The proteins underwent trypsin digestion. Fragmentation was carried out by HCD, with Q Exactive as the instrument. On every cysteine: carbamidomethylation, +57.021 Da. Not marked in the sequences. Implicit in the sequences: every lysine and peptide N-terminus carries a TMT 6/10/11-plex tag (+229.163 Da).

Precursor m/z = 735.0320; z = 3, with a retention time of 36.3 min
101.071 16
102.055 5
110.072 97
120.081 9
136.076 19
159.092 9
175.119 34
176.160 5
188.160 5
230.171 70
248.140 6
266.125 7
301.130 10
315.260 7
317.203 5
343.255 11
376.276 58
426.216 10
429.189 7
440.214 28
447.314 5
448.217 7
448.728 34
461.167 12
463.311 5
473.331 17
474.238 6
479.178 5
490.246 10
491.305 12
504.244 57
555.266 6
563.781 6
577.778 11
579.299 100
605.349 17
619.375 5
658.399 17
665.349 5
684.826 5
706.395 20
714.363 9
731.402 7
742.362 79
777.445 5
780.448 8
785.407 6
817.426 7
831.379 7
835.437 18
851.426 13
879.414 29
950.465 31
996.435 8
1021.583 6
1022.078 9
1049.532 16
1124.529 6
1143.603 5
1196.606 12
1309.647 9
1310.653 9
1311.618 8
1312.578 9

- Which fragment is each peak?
  376.276: y1 +K | 491.305: y2 +D | 605.349: y3 +N | 706.395: y4 +T | 835.437: y5 +E | 950.465: y6 +D | 1049.532: y7 +V | 1196.606: y8 +F | 317.203: b1 +S | 579.299: b3 +FD | 742.362: b4 +Y | 879.414: b5 +H | 440.214: b5++ | 504.244: b6++ +Q | 577.778: b7++ +F | 684.826: b9++ +VD | 817.426: y5-H2O | 714.363: a4 | 851.426: a5 | 266.125: internal HQ | 301.130: internal YH | 429.189: internal YHQ | 101.071: Q immonium | 102.055: E immonium | 110.072: H immonium | 120.081: F immonium | 136.076: Y immonium | 230.171: intact tag

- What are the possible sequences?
  SFDYHQFVDETNDK - 99%